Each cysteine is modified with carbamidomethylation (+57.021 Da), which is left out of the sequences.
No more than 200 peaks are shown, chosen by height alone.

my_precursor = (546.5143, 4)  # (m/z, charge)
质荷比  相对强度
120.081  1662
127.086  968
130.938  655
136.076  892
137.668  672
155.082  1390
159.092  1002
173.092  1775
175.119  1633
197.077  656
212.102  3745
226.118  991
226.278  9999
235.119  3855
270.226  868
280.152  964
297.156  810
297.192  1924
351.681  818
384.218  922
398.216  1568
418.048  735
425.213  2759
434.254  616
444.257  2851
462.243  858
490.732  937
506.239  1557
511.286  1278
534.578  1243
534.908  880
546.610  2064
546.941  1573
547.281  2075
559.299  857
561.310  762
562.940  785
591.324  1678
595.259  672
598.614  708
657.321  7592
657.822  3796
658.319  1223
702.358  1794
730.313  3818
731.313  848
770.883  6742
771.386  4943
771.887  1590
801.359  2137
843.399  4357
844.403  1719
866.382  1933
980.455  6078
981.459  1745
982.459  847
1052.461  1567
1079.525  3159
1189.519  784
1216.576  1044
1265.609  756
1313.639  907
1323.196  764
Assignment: TALPAGAPESVHWCDFPATR (probable)
Modified residues: only the fixed ones | Bonds covered: 9 of 19 | Protein's organism: Chlamydomonas reinhardtii
Peak assignments:
m/z 444.257: y4
m/z 801.359: y13^2
m/z 866.382: y7
m/z 173.092: b2
m/z 591.324: y5
m/z 120.081: immonium F
m/z 175.119: y1
m/z 1052.461: y8
m/z 155.082: b2-H2O
m/z 511.286: b6
m/z 534.578: y13^3
m/z 159.092: immonium W
m/z 226.118: int PAG
m/z 534.908: y13^3 M+1
m/z 297.156: int PAGA
m/z 1189.519: y9
m/z 595.259: y9^2

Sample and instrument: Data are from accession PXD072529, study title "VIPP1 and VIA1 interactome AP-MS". Species in the dataset: Synechocystis sp. PCC 6803 and Chlamydomonas reinhardtii. The study identifies interaction partners of the chloroplast protein VIA1 and the thylakoid remodelling factor VIPP1, using FLAG and anti-VIPP1 co-immunoprecipitation with mass spectrometry in Chlamydomonas reinhardtii under standard and high light, in wild type and via1 backgrounds, with bead-only or untagged controls. A FLAG IP of a tagged VIA1 ortholog in Synechocystis sp. PCC 6803 tests conservation. Recorded for this sample: extract: co-immunoprecipitation eluate, in-gel trypsin digest. The peptides result from digestion with trypsin. Fragmentation technique: HCD.